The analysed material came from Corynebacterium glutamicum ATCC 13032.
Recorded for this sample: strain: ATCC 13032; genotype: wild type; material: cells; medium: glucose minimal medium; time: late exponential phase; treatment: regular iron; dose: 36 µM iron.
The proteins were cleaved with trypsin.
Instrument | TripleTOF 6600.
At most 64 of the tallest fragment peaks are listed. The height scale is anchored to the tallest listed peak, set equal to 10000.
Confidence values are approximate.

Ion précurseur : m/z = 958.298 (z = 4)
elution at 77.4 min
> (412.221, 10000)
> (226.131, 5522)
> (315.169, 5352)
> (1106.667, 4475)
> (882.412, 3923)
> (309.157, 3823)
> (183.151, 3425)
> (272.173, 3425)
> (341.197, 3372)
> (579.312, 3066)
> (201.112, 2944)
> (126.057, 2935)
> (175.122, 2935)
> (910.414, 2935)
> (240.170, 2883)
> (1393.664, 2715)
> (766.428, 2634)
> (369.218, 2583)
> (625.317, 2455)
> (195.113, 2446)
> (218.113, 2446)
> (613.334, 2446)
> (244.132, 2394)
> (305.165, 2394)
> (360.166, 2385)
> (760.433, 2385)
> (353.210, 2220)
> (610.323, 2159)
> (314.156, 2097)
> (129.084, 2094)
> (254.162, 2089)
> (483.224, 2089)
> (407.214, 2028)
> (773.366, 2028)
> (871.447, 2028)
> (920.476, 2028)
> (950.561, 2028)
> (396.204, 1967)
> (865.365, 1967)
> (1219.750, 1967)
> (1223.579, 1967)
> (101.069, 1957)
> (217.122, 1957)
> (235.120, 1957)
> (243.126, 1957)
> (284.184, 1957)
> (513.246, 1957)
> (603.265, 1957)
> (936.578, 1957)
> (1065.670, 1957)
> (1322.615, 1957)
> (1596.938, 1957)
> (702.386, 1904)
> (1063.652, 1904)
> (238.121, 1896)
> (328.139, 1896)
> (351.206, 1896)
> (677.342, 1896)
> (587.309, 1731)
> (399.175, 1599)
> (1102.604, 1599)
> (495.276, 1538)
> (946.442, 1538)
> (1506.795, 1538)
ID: ILGPITIGEGSAIGANAVVTKDVPAEHIAVGIPAVARPR
Certainty: tentative, 60%
Close rivals: anything else (tentative, 40%)
Precursor neutral mass: 3829.163 Da
What each peak is:
> (412.221, 10000) n/a
> (226.131, 5522) n/a
> (315.169, 5352) n/a
> (1106.667, 4475) y11
> (882.412, 3923) n/a
> (309.157, 3823) n/a
> (183.151, 3425) n/a
> (272.173, 3425) y2
> (341.197, 3372) n/a
> (579.312, 3066) n/a
> (201.112, 2944) n/a
> (126.057, 2935) n/a
> (175.122, 2935) y1
> (910.414, 2935) n/a
> (240.170, 2883) n/a
> (1393.664, 2715) n/a
> (766.428, 2634) n/a
> (369.218, 2583) n/a
> (625.317, 2455) n/a
> (195.113, 2446) n/a
> (218.113, 2446) n/a
> (613.334, 2446) n/a
> (244.132, 2394) n/a
> (305.165, 2394) n/a
> (360.166, 2385) n/a
> (760.433, 2385) n/a
> (353.210, 2220) n/a
> (610.323, 2159) n/a
> (314.156, 2097) n/a
> (129.084, 2094) n/a
> (254.162, 2089) y2-H2O
> (483.224, 2089) n/a
> (407.214, 2028) n/a
> (773.366, 2028) n/a
> (871.447, 2028) n/a
> (920.476, 2028) n/a
> (950.561, 2028) n/a
> (396.204, 1967) n/a
> (865.365, 1967) n/a
> (1219.750, 1967) y12
> (1223.579, 1967) n/a
> (101.069, 1957) n/a
> (217.122, 1957) n/a
> (235.120, 1957) n/a
> (243.126, 1957) n/a
> (284.184, 1957) n/a
> (513.246, 1957) n/a
> (603.265, 1957) n/a
> (936.578, 1957) y9
> (1065.670, 1957) n/a
> (1322.615, 1957) n/a
> (1596.938, 1957) n/a
> (702.386, 1904) n/a
> (1063.652, 1904) n/a
> (238.121, 1896) n/a
> (328.139, 1896) n/a
> (351.206, 1896) n/a
> (677.342, 1896) n/a
> (587.309, 1731) n/a
> (399.175, 1599) n/a
> (1102.604, 1599) n/a
> (495.276, 1538) n/a
> (946.442, 1538) n/a
> (1506.795, 1538) n/a